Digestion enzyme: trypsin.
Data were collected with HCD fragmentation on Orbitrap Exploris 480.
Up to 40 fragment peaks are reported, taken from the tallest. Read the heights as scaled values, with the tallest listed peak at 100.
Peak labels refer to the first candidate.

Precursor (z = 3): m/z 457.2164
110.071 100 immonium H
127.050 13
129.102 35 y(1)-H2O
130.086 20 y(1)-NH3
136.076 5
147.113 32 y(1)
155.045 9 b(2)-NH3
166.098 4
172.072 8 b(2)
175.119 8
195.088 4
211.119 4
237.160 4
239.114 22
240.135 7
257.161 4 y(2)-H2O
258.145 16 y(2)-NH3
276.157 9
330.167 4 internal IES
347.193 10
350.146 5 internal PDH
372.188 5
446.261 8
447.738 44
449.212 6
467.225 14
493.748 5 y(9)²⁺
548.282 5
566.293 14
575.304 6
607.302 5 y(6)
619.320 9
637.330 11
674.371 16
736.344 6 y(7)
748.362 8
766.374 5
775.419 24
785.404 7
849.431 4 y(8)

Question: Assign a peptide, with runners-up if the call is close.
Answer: GNPDHIESSSAQK, confident
Likely co-fragmented peptide: HTVEVAEK, 2+, precursor 456.74. Ions: b(2) 239.11, y(2) 276.16, y(3) 347.19, y(4) 446.26, b(4) 467.23, b(5) 566.29, y(5) 575.30, b(6) 637.33, y(6) 674.37, b(7) 766.37, y(7) 775.42